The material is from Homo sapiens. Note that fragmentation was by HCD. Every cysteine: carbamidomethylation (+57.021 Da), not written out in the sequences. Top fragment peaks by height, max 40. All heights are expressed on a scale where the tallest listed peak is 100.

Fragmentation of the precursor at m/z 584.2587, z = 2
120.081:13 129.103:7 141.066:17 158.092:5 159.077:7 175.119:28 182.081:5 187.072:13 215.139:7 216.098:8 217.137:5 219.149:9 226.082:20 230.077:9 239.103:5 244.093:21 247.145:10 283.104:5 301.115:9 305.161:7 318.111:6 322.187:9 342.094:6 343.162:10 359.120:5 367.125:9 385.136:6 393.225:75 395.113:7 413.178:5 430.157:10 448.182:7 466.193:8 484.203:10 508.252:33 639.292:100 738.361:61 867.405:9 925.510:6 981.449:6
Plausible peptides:
1. ADNEVMDAFR - 99%
Chemical formula: C48H74N14O18S | Mass error: +0.2 ppm | Share of listed intensity explained: 79% | Bonds covered: 8 of 9 | From protein: Transcriptional adapter 3 (TADA3, O75528) | Protein's organism: Homo sapiens | Observed mass: 1166.503 Da | Order taken from the database: A1-D2
Peak labels:
120.081 13 imm. F
129.103 7 none
141.066 17 none
158.092 5 y1-NH3
159.077 7 a2
175.119 28 y1
182.081 5 none
187.072 13 b2
215.139 7 none
216.098 8 NE-CO internal
217.137 5 none
219.149 9 none
226.082 20 NE-H2O internal
230.077 9 DN internal
239.103 5 none
244.093 21 NE internal
247.145 10 none
283.104 5 b3-H2O
301.115 9 b3
305.161 7 y2-NH3
318.111 6 MDA internal
322.187 9 y2
342.094 6 none
343.162 10 NEV internal
359.120 5 DNE internal
367.125 9 none
385.136 6 none
393.225 75 y3
395.113 7 none
413.178 5 none
430.157 10 b4
448.182 7 none
466.193 8 none
484.203 10 none
508.252 33 y4
639.292 100 y5
738.361 61 y6
867.405 9 y7
925.510 6 none
981.449 6 y8